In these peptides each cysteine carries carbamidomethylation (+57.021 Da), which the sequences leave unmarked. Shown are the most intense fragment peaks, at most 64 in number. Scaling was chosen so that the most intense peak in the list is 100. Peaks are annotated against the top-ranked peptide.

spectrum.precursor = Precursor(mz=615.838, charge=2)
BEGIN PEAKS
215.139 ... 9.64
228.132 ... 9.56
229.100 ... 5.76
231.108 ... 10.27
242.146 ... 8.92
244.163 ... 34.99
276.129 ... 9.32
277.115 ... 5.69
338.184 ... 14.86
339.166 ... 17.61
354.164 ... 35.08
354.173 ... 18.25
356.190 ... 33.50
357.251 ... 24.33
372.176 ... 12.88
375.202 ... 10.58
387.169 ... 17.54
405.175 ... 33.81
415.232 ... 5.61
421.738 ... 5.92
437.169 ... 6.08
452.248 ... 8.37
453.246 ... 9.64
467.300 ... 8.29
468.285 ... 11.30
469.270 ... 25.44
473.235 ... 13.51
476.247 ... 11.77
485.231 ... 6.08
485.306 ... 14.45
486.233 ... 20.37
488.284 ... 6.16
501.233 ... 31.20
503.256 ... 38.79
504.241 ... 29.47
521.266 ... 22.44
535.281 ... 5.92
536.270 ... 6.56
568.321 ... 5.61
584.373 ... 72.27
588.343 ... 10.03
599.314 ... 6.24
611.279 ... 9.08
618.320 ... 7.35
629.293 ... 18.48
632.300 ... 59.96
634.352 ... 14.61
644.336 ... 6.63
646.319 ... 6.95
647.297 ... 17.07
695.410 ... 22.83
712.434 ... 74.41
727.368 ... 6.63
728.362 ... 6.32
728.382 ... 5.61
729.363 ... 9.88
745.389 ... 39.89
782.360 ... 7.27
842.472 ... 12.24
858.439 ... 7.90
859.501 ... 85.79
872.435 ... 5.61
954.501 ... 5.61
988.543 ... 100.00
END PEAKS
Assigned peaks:
988.54 y8
859.50 y7
712.43 y6
584.37 y5
503.26 int. FQVQ
354.16 b3-H2O
244.16 y2
405.18 int. EFQ
356.19 int. QVQ
501.23 b4-H2O
504.24 int. EFQV
357.25 y3
695.41 y6-NH3
629.29 b5-H2O
647.30 b5
485.31 y4
372.18 b3
842.47 y7-NH3
468.29 y4-NH3
375.20 int. FQV
215.14 a2
228.13 int. QV
728.36 b6-H2O
421.74 y7-NH3++
277.12 int. EF
Rank 1: EIEFQVQIPK - high, 99%
Mods: none | Formula: C57H91N13O17 | Monoisotopic mass: 1229.6656 Da | Intensity explained: 61% | Cleavages seen: 7 of 9 | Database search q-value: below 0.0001 | From protein: Inter-alpha-trypsin inhibitor heavy chain H3-like (LOC116041553, A0A8D0A359) | Location: 60-69 | Neutral mass: 1229.661 Da

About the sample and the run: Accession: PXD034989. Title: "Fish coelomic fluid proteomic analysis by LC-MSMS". The enzyme used for digestion was trypsin. Run on timsTOF Pro.